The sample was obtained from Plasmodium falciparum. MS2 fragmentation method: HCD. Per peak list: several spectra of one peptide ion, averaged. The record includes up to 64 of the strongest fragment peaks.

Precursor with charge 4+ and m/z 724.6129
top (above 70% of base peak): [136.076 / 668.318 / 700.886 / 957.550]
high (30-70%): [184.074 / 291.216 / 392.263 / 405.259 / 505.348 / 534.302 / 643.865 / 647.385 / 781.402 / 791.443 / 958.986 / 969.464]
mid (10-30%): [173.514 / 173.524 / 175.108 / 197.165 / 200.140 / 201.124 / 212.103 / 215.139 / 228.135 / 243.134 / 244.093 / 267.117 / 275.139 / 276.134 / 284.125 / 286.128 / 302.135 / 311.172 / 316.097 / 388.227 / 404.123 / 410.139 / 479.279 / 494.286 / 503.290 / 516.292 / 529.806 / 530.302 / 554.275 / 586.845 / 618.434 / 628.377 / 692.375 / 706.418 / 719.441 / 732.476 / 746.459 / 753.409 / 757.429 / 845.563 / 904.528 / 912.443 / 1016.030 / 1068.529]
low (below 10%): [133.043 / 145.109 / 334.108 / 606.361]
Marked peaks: y1 at 291.216; y2 at 405.259; y3 at 534.302; y4 at 647.385; y5 at 746.459; y7 at 957.550; y7 2+ at 479.279; b3 at 554.275; b4 at 668.318; b5 at 781.402; b6 at 912.443; b7 at 969.464; b8 at 1068.529; y3-H2O at 516.292; y11-H2O 2+ at 700.886; a5 at 753.409; internal NI-CO at 200.140; internal PN at 212.103; internal LE-CO at 215.139; internal NI at 228.135; internal LE at 243.134; internal EN at 244.093; internal FQ at 276.134; internal DSV-H2O at 284.125; internal DSV at 302.135; internal PNV at 311.172; internal MDS-H2O at 316.097; internal MDS at 334.108; internal YMD at 410.139; imm(Y) at 136.076; intact tag at 145.109
Interpretation: [iTRAQ4plex]-DFFNIMGVYMDSVFQPNVLENK[iTRAQ4plex] - 99%
PTMs: an iTRAQ 4-plex tag on the N-terminus and an iTRAQ 4-plex tag on K22 | Chemical formula: C127[13C]6H199N29[15N]2O37S2 | Theoretical neutral mass: 2894.4227 Da | Intensity explained: 60% | Source protein: Falcilysin (FLN, Q76NL8) | Position in protein: 180-201 | Order taken from the database: D1-F3, Y9-Q15, P16-N17